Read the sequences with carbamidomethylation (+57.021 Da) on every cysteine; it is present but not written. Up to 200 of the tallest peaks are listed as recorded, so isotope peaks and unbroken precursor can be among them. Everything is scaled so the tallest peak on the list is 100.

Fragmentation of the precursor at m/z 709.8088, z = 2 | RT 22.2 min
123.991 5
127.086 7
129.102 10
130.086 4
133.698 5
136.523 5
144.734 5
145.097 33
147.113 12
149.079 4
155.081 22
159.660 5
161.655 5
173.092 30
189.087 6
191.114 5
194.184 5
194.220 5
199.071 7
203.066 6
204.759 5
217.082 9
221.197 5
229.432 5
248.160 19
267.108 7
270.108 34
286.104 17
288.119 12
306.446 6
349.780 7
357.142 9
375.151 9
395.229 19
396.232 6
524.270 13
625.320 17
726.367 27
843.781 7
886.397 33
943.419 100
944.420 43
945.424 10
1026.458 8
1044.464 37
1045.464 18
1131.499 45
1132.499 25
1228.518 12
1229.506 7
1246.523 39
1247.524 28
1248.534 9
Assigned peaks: 943.419 -> y8, 1131.499 -> y10, 944.420 -> y8 isotope, 1246.523 -> y11, 1044.464 -> y9, 270.108 -> b3-H2O, 886.397 -> y7, 145.097 -> a2, 173.092 -> b2, 1247.524 -> y11 isotope, 726.367 -> y6, 1132.499 -> y10 isotope, 155.081 -> b2-H2O, 395.229 -> y3, 248.160 -> y2, 1045.464 -> y9 isotope, 625.320 -> y5, 524.270 -> y4, 1228.518 -> y11-H2O, 288.119 -> b3, 147.113 -> y1, 945.424 -> y8 2nd isotope, 129.102 -> y1-H2O, 1248.534 -> y11 2nd isotope, 217.082 -> TD internal, 375.151 -> b4, 357.142 -> b4-H2O, 1026.458 -> y9-H2O, 1229.506 -> y11-NH3, 199.071 -> TD-H2O internal, 189.087 -> ST internal, 396.232 -> y3 isotope, 203.066 -> DS internal, 130.086 -> y1-NH3
What it could be:
* ATDSTGCTTEFTK	99%
Mods: only the fixed ones | Molecular formula: C57H91N15O25S | Calculated monoisotopic mass: 1417.6031 Da | Mass error: -0.1 ppm | Bond coverage: 11 of 12 | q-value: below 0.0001 | Species: Flavobacterium johnsoniae | Neutral mass: 1417.603 Da

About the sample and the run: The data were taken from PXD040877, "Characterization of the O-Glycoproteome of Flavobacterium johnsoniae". Origin (species): Flavobacterium johnsoniae UW101. The sample: strain: UW101; extract: SDS-PAGE gel bands, trypsin digest. Digestion protease: trypsin. Instrument of acquisition: Orbitrap Fusion Lumos.